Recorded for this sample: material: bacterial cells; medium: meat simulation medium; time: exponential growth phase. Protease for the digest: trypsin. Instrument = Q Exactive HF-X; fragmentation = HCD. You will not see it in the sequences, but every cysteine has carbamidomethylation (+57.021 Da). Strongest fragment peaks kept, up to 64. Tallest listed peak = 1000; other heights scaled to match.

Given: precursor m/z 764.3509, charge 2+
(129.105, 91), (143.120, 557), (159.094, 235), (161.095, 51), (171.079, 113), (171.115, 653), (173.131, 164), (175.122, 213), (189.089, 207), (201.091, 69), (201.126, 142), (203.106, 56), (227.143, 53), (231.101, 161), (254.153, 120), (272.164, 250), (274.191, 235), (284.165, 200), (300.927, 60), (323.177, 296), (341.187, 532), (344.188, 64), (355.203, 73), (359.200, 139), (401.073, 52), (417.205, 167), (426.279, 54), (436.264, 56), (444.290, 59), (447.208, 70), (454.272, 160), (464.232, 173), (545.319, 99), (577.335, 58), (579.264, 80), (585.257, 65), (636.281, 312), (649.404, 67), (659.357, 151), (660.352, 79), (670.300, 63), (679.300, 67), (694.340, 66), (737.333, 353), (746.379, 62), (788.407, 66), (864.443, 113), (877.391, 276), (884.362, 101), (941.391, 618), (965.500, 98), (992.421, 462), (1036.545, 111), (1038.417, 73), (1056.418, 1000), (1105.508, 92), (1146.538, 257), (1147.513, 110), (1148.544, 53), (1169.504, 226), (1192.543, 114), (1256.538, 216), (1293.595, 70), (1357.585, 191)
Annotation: y1 at 175.122, y3 at 464.232, y4 at 579.264, y5 at 636.281, y6 at 737.333, y7 at 884.362, y8 at 941.391, y9 at 1056.418, y10 at 1169.504, y10^2+ at 585.257, y11 at 1256.538, y12 at 1357.585, y12^2+ at 679.300, b2 at 171.115, b3 at 272.164, b4 at 359.200, y3-NH3 at 447.208, y8-CH4SO at 877.391, y9-CH4SO at 992.421, y9-H2O at 1038.417, y10-CH4SO at 1105.508, y11-CH4SO at 1192.543, y12-CH4SO at 1293.595, b3-H2O at 254.153, b4-H2O at 341.187, b5-H2O at 454.272, a2 at 143.120, int. TS-CO at 161.095, int. TS-H2O at 171.079, int. VT-CO at 173.131, int. TS at 189.089, int. VT at 201.126, int. TSID at 417.205, immonium W at 159.094
Candidate: AVTSIDGM(ox)TGDW(diox)AR (0.90)
Modified residues: oxidation on M8 and dioxidation on W12
Chemical formula: C62H98N18O25S
Calculated monoisotopic mass: 1526.6671 Da
Intensity explained: 73%
Bond coverage: 11 of 13
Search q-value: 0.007
From protein: GMP synthase [glutamine-hydrolyzing] (guaA, A0A1D2LS55)
Protein positions: 460-473
Stretches of unproven order: A1-V2, W12-A13